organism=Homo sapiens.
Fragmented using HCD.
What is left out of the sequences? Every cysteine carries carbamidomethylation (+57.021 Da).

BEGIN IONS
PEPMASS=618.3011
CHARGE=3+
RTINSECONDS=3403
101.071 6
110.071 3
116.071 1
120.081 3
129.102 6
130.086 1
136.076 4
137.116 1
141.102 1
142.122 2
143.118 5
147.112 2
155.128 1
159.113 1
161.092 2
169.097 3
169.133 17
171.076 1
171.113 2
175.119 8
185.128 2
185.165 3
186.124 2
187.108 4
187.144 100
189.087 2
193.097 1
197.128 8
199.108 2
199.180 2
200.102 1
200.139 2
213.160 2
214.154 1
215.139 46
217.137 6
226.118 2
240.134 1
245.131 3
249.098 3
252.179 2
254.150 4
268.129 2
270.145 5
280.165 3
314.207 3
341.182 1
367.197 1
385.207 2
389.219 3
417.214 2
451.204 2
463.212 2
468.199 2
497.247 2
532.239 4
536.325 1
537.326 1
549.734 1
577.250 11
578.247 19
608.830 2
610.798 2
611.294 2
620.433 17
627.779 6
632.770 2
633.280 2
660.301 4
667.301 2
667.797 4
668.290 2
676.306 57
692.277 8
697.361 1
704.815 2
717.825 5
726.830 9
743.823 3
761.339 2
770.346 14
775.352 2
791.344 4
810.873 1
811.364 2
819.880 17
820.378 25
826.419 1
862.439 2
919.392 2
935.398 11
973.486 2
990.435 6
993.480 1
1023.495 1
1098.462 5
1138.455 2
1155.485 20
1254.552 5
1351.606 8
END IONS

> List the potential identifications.
TLVSTPVGYDKDNCQR (99%)

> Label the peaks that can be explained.
175.119 y1
463.212 y3
577.250 y4
692.277 y5
820.378 y6
935.398 y7
468.199 y7^2+
1098.462 y8
549.734 y8^2+
1155.485 y9
578.247 y9^2+
1254.552 y10
627.779 y10^2+
1351.606 y11
676.306 y11^2+
726.830 y12^2+
770.346 y13^2+
819.880 y14^2+
215.139 b2
314.207 b3
1138.455 y9-NH3
667.301 y11-H2O^2+
667.797 y11-NH3^2+
717.825 y12-H2O^2+
761.339 y13-H2O^2+
810.873 y14-H2O^2+
811.364 y14-NH3^2+
197.128 b2-H2O
187.144 a2
159.113 int(VS-CO)
161.092 int(ST-CO)
169.097 int(VS-H2O)
171.076 int(ST-H2O)
171.113 int(TP-CO)
185.165 int(LV-CO)
187.108 int(VS)
189.087 int(ST)
199.108 int(TP)
213.160 int(LV)
254.150 int(PVG)
385.207 int(VSTP)
417.214 int(PVGY)
532.239 int(PVGYD)
101.071 immonium Q
136.076 immonium Y

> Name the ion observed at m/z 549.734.
The peak at m/z 549.734 comes from y8^2+, that is, the last 8 residues (YDKDNCQR), charge 2+.